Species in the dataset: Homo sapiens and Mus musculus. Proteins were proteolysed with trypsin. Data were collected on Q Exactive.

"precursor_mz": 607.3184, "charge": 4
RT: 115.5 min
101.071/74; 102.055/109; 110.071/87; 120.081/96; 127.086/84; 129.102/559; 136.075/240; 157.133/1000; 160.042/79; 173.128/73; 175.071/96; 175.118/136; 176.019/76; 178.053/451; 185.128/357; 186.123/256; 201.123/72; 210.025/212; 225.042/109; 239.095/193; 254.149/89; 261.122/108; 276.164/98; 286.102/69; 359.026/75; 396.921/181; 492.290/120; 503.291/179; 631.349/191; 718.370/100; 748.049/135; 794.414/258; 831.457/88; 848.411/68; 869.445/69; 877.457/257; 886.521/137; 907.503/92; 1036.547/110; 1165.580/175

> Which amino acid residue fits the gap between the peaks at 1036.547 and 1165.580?
A residue mass of 129.043, that of glutamate (E), matches the observed gap of 129.033.

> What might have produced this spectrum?
ALSSEGKPYVTKEELYQNLTR [0.99]

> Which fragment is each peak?
m/z 157.133: a2
m/z 185.128: b2
m/z 794.414: y6
m/z 877.457: y14++
m/z 186.123: y3-H2O++
m/z 136.075: imm. Y
m/z 631.349: y5
m/z 503.291: y4
m/z 1165.580: y9
m/z 175.118: y1
m/z 748.049: y19+++
m/z 1036.547: y8
m/z 102.055: imm. E
m/z 261.122: int(PY)
m/z 718.370: int(PYVTKE)
m/z 276.164: y2
m/z 175.071: int(SS)
m/z 907.503: y7
m/z 254.149: b3-H2O
m/z 101.071: imm. Q
m/z 173.128: int(LS-CO)
m/z 201.123: int(LS)

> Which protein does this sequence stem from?
Spectrin alpha chain, non-erythrocytic 1 (SPTAN1, Q13813, Homo sapiens), residues 2415 to 2435; the same sequence is also encoded elsewhere (other genes: 1).